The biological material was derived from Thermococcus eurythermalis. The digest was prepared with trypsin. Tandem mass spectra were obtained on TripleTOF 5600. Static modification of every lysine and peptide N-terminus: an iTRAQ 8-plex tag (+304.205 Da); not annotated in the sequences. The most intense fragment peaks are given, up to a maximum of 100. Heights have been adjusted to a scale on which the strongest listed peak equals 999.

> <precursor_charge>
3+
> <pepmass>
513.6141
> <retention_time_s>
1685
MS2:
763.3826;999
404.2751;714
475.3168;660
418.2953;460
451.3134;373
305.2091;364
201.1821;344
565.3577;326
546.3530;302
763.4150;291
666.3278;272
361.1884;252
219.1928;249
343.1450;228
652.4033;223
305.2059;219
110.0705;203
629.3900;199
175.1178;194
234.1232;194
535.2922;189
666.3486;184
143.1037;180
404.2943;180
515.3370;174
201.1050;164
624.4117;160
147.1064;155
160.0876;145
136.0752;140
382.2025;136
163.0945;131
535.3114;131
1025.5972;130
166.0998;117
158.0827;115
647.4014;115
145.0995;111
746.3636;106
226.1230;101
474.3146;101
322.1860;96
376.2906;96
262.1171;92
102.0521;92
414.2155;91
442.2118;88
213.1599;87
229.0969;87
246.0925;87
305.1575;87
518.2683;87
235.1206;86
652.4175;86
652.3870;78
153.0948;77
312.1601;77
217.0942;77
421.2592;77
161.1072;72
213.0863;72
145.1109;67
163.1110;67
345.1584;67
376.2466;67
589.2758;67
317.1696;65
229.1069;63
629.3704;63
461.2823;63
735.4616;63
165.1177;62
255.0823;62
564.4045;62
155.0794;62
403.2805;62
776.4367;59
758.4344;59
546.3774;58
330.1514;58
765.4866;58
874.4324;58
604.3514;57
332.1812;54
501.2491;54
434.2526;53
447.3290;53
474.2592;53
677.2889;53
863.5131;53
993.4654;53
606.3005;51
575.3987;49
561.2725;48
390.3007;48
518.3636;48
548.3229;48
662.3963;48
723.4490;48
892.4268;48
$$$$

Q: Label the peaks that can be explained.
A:
y(6) 763.3826
b(1) 404.2751
b(2) 475.3168
intact tag 305.2091
b(3) 546.3530
b(4)-H2O 629.3900
y(1) 175.1178
y(4) 535.2922
y(5) 666.3486
y(6) 2+ 382.2025
b(4) 647.4014
y(6)-NH3 746.3636
y(2) 322.1860
a(1) 376.2906
int(PMNV) 442.2118
y(2)-NH3 305.1575
y(4)-NH3 518.2683
y(3) 421.2592
int(MNV) 345.1584
int(PMNVF) 589.2758
b(5) 776.4367
b(5)-H2O 758.4344
y(7)-H2O 874.4324
a(2) 447.3290
y(8) 993.4654
a(3) 518.3636
y(7) 892.4268

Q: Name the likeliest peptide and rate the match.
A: VAATEPMNVFR
Certainty: very high

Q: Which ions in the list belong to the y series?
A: y1, y2, y3, y4, y5, y6, y7 and y8.

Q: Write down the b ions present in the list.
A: b1, b2, b3, b4 and b5.

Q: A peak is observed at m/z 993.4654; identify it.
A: m/z: 993.4654 | Ion: y(8) | Description: the last 8 residues (TEPMNVFR), charge 1+